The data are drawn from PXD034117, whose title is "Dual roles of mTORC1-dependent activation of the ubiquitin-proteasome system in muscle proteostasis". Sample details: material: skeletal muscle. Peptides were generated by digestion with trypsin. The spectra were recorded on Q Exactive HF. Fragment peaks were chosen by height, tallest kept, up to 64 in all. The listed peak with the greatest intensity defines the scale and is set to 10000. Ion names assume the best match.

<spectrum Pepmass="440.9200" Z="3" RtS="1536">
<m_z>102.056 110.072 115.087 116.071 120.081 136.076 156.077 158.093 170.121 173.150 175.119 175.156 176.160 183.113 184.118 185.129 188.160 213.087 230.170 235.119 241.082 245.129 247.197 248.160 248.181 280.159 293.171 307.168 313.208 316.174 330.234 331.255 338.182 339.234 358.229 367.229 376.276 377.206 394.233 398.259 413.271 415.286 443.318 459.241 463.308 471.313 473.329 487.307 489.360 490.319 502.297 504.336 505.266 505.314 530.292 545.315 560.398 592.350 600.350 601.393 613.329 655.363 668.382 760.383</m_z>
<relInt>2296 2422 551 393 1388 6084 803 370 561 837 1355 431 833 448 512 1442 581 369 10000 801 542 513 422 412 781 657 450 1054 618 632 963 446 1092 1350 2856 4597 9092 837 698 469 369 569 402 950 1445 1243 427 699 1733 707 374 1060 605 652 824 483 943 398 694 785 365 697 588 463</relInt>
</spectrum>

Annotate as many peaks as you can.
102.056 (immonium E), 230.170 (tag ion), 330.234 (a1), 358.229 (b1), 376.276 (y1), 443.318 (a2), 463.308 (y2), 471.313 (b2), 592.350 (y3), 600.350 (b3)

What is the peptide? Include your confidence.
[+229.1629]-QLEEESK[+229.1629], 95%

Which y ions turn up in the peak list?
y1, y2 and y3.

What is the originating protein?
Myosin-4 (Myh4, Q5SX39), residues 1322 to 1328 (not unique: other genes encoding it, 1).

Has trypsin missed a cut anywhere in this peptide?
None present.